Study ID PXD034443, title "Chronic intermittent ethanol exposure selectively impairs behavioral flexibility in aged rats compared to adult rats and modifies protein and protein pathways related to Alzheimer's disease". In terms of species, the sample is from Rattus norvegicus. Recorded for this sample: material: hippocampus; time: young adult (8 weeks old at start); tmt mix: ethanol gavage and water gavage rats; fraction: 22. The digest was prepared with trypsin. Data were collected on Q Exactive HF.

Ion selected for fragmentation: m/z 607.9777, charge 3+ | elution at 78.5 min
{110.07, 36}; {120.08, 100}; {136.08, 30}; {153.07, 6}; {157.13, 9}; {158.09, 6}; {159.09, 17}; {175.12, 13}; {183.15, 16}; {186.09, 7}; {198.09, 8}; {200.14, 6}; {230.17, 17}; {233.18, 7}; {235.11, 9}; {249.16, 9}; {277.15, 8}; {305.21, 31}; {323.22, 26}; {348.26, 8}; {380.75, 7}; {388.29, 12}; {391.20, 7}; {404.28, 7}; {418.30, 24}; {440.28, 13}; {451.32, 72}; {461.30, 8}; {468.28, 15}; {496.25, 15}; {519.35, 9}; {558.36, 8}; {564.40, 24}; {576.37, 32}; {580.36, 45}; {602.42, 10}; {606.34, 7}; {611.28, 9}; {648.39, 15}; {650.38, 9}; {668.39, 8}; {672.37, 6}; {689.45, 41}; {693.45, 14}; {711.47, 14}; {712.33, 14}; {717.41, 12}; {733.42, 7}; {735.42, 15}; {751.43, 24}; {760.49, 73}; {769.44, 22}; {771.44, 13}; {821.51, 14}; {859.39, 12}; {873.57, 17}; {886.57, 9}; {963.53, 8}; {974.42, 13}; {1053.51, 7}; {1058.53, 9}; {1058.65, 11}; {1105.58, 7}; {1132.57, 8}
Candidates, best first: {"[TMTpro]-LTESLDFTDYASR": "99%"}
PTMs: a TMTpro tag on the N-terminus
Elemental formula: C74[13C]7H125N17[15N]2O28
Calculated monoisotopic mass: 1820.9117 Da
Precursor mass error: -0.2 ppm
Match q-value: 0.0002
From protein: Serine/threonine-protein kinase mTOR (Mtor, P42346)
Protein positions: 1142-1154
Observed mass: 1820.911 Da
Residues whose order the peaks leave open: Y10-S12
Fragment assignments:
{110.07, 36} "unknown"; {120.08, 100} "imm F"; {136.08, 30} "imm Y"; {153.07, 6} "unknown"; {157.13, 9} "unknown"; {158.09, 6} "y1-NH3+"; {159.09, 17} "unknown"; {175.12, 13} "y1+"; {183.15, 16} "unknown"; {186.09, 7} "unknown"; {198.09, 8} "unknown"; {200.14, 6} "unknown"; {230.17, 17} "unknown"; {233.18, 7} "unknown"; {235.11, 9} "unknown"; {249.16, 9} "unknown"; {277.15, 8} "unknown"; {305.21, 31} "cleaved tag"; {323.22, 26} "unknown"; {348.26, 8} "unknown"; {380.75, 7} "unknown"; {388.29, 12} "unknown"; {391.20, 7} "unknown"; {404.28, 7} "unknown"; {418.30, 24} "b1+"; {440.28, 13} "unknown"; {451.32, 72} "unknown"; {461.30, 8} "unknown"; {468.28, 15} "unknown"; {496.25, 15} "y4+"; {519.35, 9} "b2+"; {558.36, 8} "unknown"; {564.40, 24} "unknown"; {576.37, 32} "unknown"; {580.36, 45} "unknown"; {602.42, 10} "unknown"; {606.34, 7} "unknown"; {611.28, 9} "y5+"; {648.39, 15} "b3+"; {650.38, 9} "unknown"; {668.39, 8} "unknown"; {672.37, 6} "unknown"; {689.45, 41} "unknown"; {693.45, 14} "unknown"; {711.47, 14} "unknown"; {712.33, 14} "y6+"; {717.41, 12} "b4-H2O+"; {733.42, 7} "unknown"; {735.42, 15} "b4+"; {751.43, 24} "unknown"; {760.49, 73} "unknown"; {769.44, 22} "unknown"; {771.44, 13} "unknown"; {821.51, 14} "unknown"; {859.39, 12} "y7+"; {873.57, 17} "unknown"; {886.57, 9} "unknown"; {963.53, 8} "b6+"; {974.42, 13} "y8+"; {1053.51, 7} "unknown"; {1058.53, 9} "unknown"; {1058.65, 11} "unknown"; {1105.58, 7} "unknown"; {1132.57, 8} "unknown"